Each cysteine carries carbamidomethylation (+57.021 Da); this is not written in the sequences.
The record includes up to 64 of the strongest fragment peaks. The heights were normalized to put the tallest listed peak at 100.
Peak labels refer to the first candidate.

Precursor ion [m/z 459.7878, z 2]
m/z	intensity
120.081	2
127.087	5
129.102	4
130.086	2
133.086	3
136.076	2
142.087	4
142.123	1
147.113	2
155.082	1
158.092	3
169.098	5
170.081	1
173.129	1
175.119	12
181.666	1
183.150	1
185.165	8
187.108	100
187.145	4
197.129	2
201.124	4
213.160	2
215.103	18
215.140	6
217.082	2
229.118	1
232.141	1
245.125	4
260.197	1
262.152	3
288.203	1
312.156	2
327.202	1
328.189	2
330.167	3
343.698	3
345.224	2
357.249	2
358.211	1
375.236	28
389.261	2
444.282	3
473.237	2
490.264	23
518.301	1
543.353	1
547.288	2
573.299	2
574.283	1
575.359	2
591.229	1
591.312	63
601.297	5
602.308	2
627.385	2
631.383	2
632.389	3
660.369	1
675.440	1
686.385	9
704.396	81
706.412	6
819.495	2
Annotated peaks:
147.113 → y1+
260.197 → y2+
357.249 → y3+
444.282 → y4+
543.353 → y5+
706.412 → y6+
819.495 → y7+
213.160 → b2+
129.102 → y1-H2O+
130.086 → y1-NH3+
358.211 → b3-H2O+
185.165 → a2+
136.076 → immonium Y
Candidate: VLYVSPLK - 0.90
Elemental formula: C45H75N9O11; Theoretical neutral mass: 917.5586 Da; Precursor mass error: +2.7 ppm; Bonds covered: 7 of 7; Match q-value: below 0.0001; Taxon: Mycobacterium tuberculosis; Neutral mass: 917.561 Da; Order taken from the database: none
Another precursor seems to contribute: DVLTDLSR, 2+, precursor 459.75. Ions: y1+ 175.119, b2+ 215.103, y2+ 262.152, b3+ 328.189, y3+ 375.236, y4+ 490.264, y5+ 591.312, y6+ 704.396

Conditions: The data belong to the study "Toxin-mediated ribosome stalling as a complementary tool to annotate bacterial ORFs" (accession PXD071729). Sample from Mycobacterium tuberculosis H37Rv. The proteins were cleaved with trypsin. Mass spectrometer used: Orbitrap Eclipse.